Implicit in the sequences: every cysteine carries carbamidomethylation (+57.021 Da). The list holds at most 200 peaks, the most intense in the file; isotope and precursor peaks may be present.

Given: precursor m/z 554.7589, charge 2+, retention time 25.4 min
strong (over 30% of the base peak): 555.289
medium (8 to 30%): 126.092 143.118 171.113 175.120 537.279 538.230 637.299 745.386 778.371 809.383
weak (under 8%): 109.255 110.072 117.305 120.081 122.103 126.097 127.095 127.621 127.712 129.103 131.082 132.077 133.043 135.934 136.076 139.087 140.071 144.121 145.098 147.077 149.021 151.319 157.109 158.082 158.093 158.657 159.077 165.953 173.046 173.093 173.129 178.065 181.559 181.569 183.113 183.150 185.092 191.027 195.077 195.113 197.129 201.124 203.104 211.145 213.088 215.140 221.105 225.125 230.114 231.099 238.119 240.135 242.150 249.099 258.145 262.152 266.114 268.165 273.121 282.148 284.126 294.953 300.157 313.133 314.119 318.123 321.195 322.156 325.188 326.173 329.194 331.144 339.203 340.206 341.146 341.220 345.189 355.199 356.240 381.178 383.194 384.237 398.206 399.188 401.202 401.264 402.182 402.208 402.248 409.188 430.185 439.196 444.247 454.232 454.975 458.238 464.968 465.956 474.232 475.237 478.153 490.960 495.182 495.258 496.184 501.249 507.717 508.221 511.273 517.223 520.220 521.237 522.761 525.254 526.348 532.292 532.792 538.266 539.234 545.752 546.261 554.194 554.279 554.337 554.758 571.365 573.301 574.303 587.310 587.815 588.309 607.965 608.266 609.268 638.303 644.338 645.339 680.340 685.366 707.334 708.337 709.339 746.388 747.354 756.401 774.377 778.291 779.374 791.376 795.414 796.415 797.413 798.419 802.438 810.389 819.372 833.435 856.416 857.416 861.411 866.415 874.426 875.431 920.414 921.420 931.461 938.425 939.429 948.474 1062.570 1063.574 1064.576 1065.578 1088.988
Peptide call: CK[+42.0106]AVICCR, 0.50; or CK[+42.0106]AVLCCR, 0.50
Mass alone cannot separate the I and L versions.
What each peak is under the best match: [(126.092, "Imm-K(ac)-NH3"), (127.095, "Imm-K(ac)-NH3 isotope"), (133.043, "a1"), (143.118, "Imm-K(ac)"), (144.121, "Imm-K(ac) isotope"), (157.109, "y1-H2O"), (158.093, "y1-NH3"), (175.120, "y1"), (313.133, "b2-H2O"), (314.119, "b2-NH3"), (318.123, "y2-NH3"), (331.144, "b2"), (341.220, "K[+42.0106]AV internal"), (381.178, "y6-NH3++"), (402.182, "b3"), (478.153, "y3-NH3"), (495.182, "y3"), (496.184, "y3 isotope"), (501.249, "b4"), (545.752, "precursor-H2O++"), (554.758, "precursor++"), (608.266, "y4"), (609.268, "y4 isotope"), (707.334, "y5"), (778.371, "y6"), (779.374, "y6 isotope"), (948.474, "y7")]

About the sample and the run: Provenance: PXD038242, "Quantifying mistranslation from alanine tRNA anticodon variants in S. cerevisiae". Source species: Saccharomyces cerevisiae. Bead-beating lysis, reduction/alkylation, LysC digestion (or Sulfo-NHS acetylation plus trypsin for Lys variants), C18 stage-tip desalting; C18 nanoLC 95-min gradient, Orbitrap Eclipse data-dependent HCD MS/MS. Sample conditions: material: cells; medium: medium lacking leucine and uracil. Proteolysis: trypsin. The spectra come from Orbitrap Eclipse, and fragmentation was by HCD.